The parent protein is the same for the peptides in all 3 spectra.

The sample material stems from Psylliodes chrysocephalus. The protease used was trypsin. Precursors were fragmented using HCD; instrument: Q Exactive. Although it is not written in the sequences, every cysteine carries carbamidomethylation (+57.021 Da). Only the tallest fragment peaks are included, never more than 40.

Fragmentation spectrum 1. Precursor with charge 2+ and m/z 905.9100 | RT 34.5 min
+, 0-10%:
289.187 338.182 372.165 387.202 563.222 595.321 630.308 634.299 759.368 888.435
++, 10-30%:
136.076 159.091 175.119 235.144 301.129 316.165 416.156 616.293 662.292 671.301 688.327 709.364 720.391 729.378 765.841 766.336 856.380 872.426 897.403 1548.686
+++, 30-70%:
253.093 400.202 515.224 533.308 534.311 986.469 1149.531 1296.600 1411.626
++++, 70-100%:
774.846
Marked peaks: y1 +R 175.119, y2 +Y 338.182, y5 +SGI 595.321, y6 +N 709.364, y7 +Y 872.426, y8 +N 986.469, y9 +Y 1149.531, y10 +F 1296.600, y11 +D 1411.626, y12 +H 1548.686, y12++ 774.846, y13++ +Y 856.380, b3 +VYH 400.202, b4 +D 515.224, b5 +F 662.292, y12-H2O++ 765.841, y12-NH3++ 766.336, a2 235.144, a5 634.299, prec-NH3++ 897.403, int(HD) 253.093, int(YH) 301.129, int(YHD) 416.156, int(YHDF) 563.222, immonium Y 136.076
Rank 1: VYHDFYNYNSGIYR (99%)

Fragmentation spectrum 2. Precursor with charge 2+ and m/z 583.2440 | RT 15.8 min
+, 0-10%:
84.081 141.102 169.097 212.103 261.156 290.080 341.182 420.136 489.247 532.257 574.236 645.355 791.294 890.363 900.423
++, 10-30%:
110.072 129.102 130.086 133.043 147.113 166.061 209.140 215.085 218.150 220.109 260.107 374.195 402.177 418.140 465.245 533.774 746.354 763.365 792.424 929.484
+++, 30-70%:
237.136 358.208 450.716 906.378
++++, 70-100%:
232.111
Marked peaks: y1 +K 147.113, y2 +N 261.156, y3 +P 358.208, y4 +M 489.247, y6 +EQ 746.354, y7 +C 906.378, b2 +CV 260.107, b3 +C 420.136, y1-H2O 129.102, y1-NH3 130.086, y3-NH3 341.182, a1 133.043, a2 232.111, prec-H2O++ 574.236, int(PN) 212.103, int(CE) 290.080, int(CEQ) 418.140, immonium K-NH3 84.081
Rank 1: CVCEQMPNK (99%)
Probable co-eluting peptide: VHHFLANEAK/2 at m/z 583.31, with y2 218.150, b2 237.136, b3 374.195, y6 645.355, y7 792.424, y8 929.484

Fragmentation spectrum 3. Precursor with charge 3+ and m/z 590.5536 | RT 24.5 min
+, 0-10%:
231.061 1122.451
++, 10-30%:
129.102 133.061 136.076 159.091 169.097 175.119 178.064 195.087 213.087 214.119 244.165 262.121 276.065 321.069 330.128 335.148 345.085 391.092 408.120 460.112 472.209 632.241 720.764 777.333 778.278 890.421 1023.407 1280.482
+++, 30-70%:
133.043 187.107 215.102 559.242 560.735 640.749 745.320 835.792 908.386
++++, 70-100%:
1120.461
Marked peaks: y1 +R 175.119, y2 +C 335.148, y3 +H 472.209, y4 +S 559.242, y5 +W 745.320, y6 +Y 908.386, y7 +D 1023.407, y8 +P 1120.461, y8++ 560.735, y9 +C 1280.482, y9++ 640.749, y10++ +C 720.764, y11++ +D 778.278, y12++ +D 835.792, b2 +VD 215.102, b3 +D 330.128, y9-NH3++ 632.241, a2 187.107, int(PD) 213.087, int(DD) 231.061, int(DC) 276.065, int(CC) 321.069, int(DDC) 391.092, immonium C(cam) 133.043, immonium Y 136.076, immonium W 159.091
Rank 1: VDDCCPDYWSHCR (99%)

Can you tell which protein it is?
SMB domain-containing protein (PSYICH_LOCUS1891, A0A9P0CIX3).

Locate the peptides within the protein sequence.
VDDCCPDYWSHCR (70-82), CVCEQMPNK (120-128), VYHDFYNYNSGIYR (356-369).

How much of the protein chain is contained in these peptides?
36 of 452 residues covered (8%).